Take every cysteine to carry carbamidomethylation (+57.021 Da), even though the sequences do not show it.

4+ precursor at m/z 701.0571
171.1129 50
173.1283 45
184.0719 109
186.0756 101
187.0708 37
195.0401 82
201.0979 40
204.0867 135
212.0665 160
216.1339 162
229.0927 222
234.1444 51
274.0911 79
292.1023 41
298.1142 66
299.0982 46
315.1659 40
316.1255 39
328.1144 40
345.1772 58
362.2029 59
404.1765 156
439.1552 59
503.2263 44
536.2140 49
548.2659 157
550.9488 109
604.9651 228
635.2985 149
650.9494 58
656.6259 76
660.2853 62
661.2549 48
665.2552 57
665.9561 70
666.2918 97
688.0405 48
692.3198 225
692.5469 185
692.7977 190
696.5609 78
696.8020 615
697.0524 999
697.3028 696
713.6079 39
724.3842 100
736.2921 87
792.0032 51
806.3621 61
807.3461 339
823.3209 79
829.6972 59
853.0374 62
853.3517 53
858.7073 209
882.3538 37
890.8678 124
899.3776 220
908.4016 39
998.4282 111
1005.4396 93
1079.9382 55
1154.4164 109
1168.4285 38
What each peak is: 234.1444 -> y2+ +SK; 362.2029 -> y3+ +Q; 548.2659 -> y5+ +GE; 635.2985 -> y6+ +S; 692.3198 -> y7+ +G; 806.3621 -> y8+ +N; 229.0927 -> b2+ +NN; 316.1255 -> b3+ +S; 899.3776 -> b17++; 998.4282 -> b19++ +PT; 665.9561 -> b19+++; 216.1339 -> y2-H2O+; 345.1772 -> y3-NH3+; 212.0665 -> b2-NH3+; 298.1142 -> b3-H2O+; 299.0982 -> b3-NH3+; 890.8678 -> b17-NH3++; 201.0979 -> a2+; 696.5609 -> prec-H2O++++; 696.8020 -> prec-NH3++++; 315.1659 -> int. NSL; 328.1144 -> int. PDD; 439.1552 -> int. HEGD; 666.2918 -> b19+++ isotope; 697.0524 -> prec-NH3++++ isotope; 697.3028 -> prec-NH3++++ 2nd isotope
ID: NNSLSKPDDSTEAHEGDPTNGSGEQSK
Assignment confidence: 90%
Mods: none
Formula: C110H173N35O51
Calculated mass: 2800.2020 Da
Precursor error: -1.0 ppm
Explained intensity: 57%
Backbone bonds with an ion: 9 of 26
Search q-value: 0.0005
Neutral mass: 2800.199 Da
Order not fixed by the main ion series: L4-D17, P18-T19, G23-E24, S26-K27

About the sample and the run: The digesting enzyme was trypsin. Spectra were acquired by HCD fragmentation.